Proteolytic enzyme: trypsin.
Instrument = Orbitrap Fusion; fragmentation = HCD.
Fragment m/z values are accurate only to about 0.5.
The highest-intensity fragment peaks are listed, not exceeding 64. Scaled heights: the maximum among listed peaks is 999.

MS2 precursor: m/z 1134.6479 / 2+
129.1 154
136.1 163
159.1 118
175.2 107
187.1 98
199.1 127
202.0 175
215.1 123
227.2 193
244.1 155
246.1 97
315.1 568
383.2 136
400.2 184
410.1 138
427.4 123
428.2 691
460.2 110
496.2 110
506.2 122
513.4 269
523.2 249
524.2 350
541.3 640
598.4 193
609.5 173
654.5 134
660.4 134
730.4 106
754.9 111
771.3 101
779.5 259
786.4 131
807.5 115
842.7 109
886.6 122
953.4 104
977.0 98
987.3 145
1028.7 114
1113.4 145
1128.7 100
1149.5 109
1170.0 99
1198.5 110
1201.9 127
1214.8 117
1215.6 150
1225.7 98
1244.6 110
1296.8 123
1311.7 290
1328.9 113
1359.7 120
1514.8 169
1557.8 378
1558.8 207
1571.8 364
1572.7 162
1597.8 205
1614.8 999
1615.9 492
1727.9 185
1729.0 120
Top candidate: SNILLIGPTGSGK[+43.0058]TLLAETLAR
Estimated confidence: 90%
Mods: carbamylation on K13
Chemical formula: C99H174N28O32
Calculated monoisotopic mass: 2267.2849 Da
Precursor mass error: -1.6 ppm
Bonds covered: 13 of 21
Observed mass: 2267.281 Da
Order taken from the database: S1-N2, P8-T9, G10-S11, G12-T14, A17-E18, T19-L20
Matched peaks: [(175.2, "y1"), (202.0, "b2"), (246.1, "y2"), (315.1, "b3"), (400.2, "a4"), (410.1, "b4-18"), (428.2, "b4"), (460.2, "y4"), (513.4, "a5"), (524.2, "b5-17"), (541.3, "b5"), (654.5, "b6"), (660.4, "y6"), (779.5, "y15(2+)"), (886.6, "y8"), (1215.6, "y11"), (1359.7, "y13"), (1557.8, "y15"), (1558.8, "y15 M+1"), (1597.8, "y16-17"), (1614.8, "y16"), (1615.9, "y16 M+1"), (1727.9, "y17"), (1729.0, "y17 M+1")]